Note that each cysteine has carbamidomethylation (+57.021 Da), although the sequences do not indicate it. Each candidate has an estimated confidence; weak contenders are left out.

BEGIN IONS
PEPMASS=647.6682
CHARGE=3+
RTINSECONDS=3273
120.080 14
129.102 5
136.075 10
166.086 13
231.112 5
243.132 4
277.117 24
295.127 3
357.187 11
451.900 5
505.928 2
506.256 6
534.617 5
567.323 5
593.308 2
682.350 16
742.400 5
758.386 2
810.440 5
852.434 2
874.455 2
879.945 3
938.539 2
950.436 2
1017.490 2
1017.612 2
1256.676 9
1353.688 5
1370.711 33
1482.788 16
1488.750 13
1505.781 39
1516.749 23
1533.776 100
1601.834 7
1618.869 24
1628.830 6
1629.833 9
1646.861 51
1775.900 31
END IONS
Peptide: REAPIDKKGNFNYIEF
Match confidence: 99%
Modifications: none; Elemental formula: C89H133N23O26; Theoretical neutral mass: 1939.9792 Da; Precursor mass error: +1.8 ppm; Bond coverage: 10 of 15; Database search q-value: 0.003; Observed mass: 1939.983 Da; Stretches of unproven order: R1-A3, P4-I5, G9-F11
Annotated peaks: 166.086 [y(1)], 295.127 [y(2)], 357.187 [b(3)], 567.323 [b(5)], 682.350 [b(6)], 810.440 [b(7)], 938.539 [b(8)], 1256.676 [b(11)], 1370.711 [b(12)], 1533.776 [b(13)], 1646.861 [b(14)], 1775.900 [b(15)], 277.117 [y(2)-H2O], 1353.688 [b(12)-NH3], 1516.749 [b(13)-NH3], 758.386 [b(13)-H2O++], 1629.833 [b(14)-NH3], 879.945 [b(15)-NH3++], 1505.781 [a(13)], 1618.869 [a(14)], 243.132 [internal IE], 120.080 [immonium F], 136.075 [immonium Y]

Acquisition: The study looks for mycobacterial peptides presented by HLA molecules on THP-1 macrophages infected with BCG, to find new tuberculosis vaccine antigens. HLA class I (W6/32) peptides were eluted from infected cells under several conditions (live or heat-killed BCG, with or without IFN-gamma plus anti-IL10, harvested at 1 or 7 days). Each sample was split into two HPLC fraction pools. Sample details: organism: Homo sapiens infected with Mycobacterium bovis BCG; strain: THP-1; material: macrophage-like cells (PMA-differentiated); treatment: infection with BCG-GFP; extract: HLA class I-bound peptides (W6/32 immunoprecipitation); fraction: pooled odd HPLC fractions. Keep in mind that nobody digested this sample with a protease before measuring it. Note that the instrument was Orbitrap Fusion Lumos.